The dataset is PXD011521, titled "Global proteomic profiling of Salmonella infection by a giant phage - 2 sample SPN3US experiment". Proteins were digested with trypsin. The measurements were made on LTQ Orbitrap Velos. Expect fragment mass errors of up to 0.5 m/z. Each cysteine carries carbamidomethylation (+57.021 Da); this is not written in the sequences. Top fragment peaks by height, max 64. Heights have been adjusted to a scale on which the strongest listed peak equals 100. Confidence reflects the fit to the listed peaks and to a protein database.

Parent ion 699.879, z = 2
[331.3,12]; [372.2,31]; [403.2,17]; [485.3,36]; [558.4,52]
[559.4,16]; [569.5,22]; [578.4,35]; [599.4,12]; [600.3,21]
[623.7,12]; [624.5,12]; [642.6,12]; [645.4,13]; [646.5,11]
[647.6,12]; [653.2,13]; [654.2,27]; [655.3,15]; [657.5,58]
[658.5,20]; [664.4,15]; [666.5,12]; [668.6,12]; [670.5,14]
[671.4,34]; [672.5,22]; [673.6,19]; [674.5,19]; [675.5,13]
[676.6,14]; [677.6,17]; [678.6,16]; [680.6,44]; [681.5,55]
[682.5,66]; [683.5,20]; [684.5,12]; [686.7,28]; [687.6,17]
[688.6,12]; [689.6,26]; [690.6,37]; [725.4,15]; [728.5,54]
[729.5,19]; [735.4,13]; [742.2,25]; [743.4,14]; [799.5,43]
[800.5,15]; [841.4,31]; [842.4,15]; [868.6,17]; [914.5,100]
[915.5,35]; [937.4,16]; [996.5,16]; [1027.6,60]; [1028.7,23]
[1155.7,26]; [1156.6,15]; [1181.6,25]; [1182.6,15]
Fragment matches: {"331.3": "y3 +LAK", "558.4": "y5 +NL", "657.5": "y6 +V", "728.5": "y7 +A", "799.5": "y8 +A", "914.5": "y9 +D", "1027.6": "y10 +L", "1155.7": "y11 +Q", "578.4": "y11++", "372.2": "b3 +NEQ", "485.3": "b4 +L", "600.3": "b5 +D", "671.4": "b6 +A", "841.4": "b8 +AV", "1181.6": "b11 +NLL", "653.2": "b6-H2O", "654.2": "b6-NH3", "725.4": "b7-NH3", "937.4": "b9-H2O", "690.6": "precursor-H2O++", "559.4": "y5 isotope", "655.3": "b6-NH3 isotope", "658.5": "y6 isotope", "729.5": "y7 isotope", "800.5": "y8 isotope", "842.4": "b8 isotope", "915.5": "y9 isotope", "1028.7": "y10 isotope", "1156.6": "y11 isotope", "1182.6": "b11 isotope"}
Match: NEQLDAAVNLLAK
Confidence in the match: 0.99
Calculated mass: 1397.7514 Da; Cleavages seen: 9 of 12